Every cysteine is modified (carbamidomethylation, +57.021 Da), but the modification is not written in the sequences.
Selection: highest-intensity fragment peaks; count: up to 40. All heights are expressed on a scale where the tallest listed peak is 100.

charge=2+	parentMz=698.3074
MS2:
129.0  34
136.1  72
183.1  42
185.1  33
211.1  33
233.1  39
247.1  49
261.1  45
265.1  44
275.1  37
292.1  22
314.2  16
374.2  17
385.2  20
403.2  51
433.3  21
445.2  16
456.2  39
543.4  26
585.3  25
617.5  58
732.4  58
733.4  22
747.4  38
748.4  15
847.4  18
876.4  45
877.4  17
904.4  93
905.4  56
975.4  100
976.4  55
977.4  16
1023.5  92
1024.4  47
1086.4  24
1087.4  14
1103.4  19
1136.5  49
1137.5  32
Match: EYQAGDFEAAER[Label:13C(6)15N(4)]
Posterior probability: 99%
Other contenders: none found
Mods: a heavy SILAC label on R12
Chemical formula: C53[13C]6H84N12[15N]4O23
Mass error: +1.8 ppm
Source protein: UDP-N-acetylglucosamine--peptide N-acetylglucosaminyltransferase 110 kDa subunit (OGT, O15294)
Residues: 31-42
Residues the ladder does not order: E1-Y2
Fragment ions:
- 136.1: immonium Y
- 185.1: y1
- 265.1: a2
- 275.1: b2-H2O
- 314.2: y2
- 385.2: y3
- 403.2: b3-H2O
- 456.2: y4
- 543.4: y10-H2O^2
- 585.3: y5
- 732.4: y6
- 733.4: y6 M+1
- 847.4: y7
- 904.4: y8
- 905.4: y8 M+1
- 975.4: y9
- 976.4: y9 M+1
- 1086.4: y10-NH3
- 1087.4: y10-NH3 M+1
- 1103.4: y10

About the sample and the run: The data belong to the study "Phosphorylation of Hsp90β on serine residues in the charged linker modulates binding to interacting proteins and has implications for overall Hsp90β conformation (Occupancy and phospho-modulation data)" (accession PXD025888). The sample was prepared from Homo sapiens. Measured on Orbitrap Fusion. The fragment scans are low resolution (about ±0.5 m/z).